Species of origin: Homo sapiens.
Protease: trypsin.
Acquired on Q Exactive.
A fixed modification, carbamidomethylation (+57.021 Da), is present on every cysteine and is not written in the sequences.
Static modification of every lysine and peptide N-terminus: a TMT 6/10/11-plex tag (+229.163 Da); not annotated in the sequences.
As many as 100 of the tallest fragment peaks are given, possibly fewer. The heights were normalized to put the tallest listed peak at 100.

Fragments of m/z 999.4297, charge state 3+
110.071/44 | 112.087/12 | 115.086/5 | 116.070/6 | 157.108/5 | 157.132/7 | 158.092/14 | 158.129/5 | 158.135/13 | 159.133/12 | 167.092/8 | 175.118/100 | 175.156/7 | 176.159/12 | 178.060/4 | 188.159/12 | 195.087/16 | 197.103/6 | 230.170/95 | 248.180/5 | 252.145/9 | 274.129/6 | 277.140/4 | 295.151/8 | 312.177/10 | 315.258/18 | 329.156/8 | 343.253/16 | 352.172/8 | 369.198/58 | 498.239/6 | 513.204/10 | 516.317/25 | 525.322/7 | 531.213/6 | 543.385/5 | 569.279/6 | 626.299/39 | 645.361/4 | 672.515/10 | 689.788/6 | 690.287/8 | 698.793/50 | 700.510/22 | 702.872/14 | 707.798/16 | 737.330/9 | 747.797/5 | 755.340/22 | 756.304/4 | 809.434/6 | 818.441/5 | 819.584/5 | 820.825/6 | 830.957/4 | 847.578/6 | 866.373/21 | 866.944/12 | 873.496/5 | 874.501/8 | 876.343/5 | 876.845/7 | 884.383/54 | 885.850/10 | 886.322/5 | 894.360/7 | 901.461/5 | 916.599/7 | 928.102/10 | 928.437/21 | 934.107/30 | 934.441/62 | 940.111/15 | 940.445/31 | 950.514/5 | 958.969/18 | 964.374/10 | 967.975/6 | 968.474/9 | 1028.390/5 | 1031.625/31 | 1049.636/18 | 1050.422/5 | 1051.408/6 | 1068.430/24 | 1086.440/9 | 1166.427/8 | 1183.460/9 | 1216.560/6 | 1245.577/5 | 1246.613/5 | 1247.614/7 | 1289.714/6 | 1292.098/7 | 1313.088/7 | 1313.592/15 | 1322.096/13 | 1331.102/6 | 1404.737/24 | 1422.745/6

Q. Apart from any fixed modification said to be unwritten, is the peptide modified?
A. Yes. What should be reported: phosphorylation on S4 and phosphorylation on S12.

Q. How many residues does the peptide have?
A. Its length is 21 residues.

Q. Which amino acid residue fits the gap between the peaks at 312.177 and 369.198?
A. A gap of 57.021 fits glycine (G), residue mass 57.021.

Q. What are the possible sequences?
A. LKFS(+79.97)DEEDGRDS(+79.97)DEEGAEGHR (prob. 99%)

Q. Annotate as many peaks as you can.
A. 175.118 y1; 312.177 y2; 369.198 y3; 498.239 y4; 569.279 y5; 626.299 y6; 755.340 y7; 884.383 y8; 343.253 b1; 700.510 b2; 847.578 b3; 157.108 y1-18; 158.092 y1-17; 295.151 y2-17; 352.172 y3-17; 737.330 y7-18; 866.373 y8-18; 1068.430 y10-98; 1183.460 y11-98; 698.793 y13-98^2; 756.304 y14-98^2; 820.825 y15-98^2; 916.599 b4-98; 1031.625 b5-98; 516.317 b5-98^2; 1289.714 b7-98; 645.361 b7-98^2; 1404.737 b8-98; 702.872 b8-98^2; 809.434 b10-98^2; 866.944 b11-98^2; 315.258 a1; 672.515 a2; 819.584 a3; 167.092 internal-GH-28; 195.087 internal-GH; 329.156 internal-DGR; 110.071 immonium H; 112.087 immonium R-17; 230.170 cleaved tag

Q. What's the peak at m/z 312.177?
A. The peak at m/z 312.177 is y2: the last 2 residues (HR), charge 1+.

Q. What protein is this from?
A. Protein PRRC2A (PRRC2A, P48634), residues 339 to 359.